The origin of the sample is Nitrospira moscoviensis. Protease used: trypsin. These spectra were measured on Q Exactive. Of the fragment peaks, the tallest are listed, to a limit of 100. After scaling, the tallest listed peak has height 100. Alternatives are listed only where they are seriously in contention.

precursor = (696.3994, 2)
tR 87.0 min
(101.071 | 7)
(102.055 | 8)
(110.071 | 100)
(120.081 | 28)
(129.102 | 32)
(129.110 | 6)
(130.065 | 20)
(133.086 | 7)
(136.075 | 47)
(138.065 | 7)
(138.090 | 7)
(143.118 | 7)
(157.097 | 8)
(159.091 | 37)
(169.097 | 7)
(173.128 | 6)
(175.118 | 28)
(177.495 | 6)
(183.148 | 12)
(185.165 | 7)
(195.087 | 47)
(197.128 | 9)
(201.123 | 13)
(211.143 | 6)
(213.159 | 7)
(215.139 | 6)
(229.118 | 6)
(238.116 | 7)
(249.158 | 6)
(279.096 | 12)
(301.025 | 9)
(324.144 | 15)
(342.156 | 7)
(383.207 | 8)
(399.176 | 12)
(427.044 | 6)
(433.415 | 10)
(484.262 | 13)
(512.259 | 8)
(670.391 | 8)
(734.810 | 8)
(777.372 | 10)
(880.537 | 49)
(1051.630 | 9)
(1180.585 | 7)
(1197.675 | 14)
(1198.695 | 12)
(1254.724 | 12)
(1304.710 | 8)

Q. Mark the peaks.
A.
y1 +R	175.118
y5	670.391
y7 +PI	880.537
y11	1254.724
b2 +HG	195.087
b3 +F	342.156
b4 +G	399.176
b5 +L	512.259
b3-H2O	324.144
a5	484.262
internal LP-CO	183.148
internal PV	197.128
internal LP	211.143
internal PVW	383.207
immonium H	110.071
immonium F	120.081
immonium W	159.091

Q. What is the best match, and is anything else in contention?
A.
1. HGFGLPIPVWLR - 99%

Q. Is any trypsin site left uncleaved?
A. No.

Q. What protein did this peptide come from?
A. asparagine synthase (glutamine-hydrolyzing) (NITMOv2_3390, A0A0K2GGN6), residues 549 to 560.

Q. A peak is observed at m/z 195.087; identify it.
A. It is b2 at m/z 195.087: the first 2 residues (HG), charge 1+.

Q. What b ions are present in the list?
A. b2, b3, b4 and b5.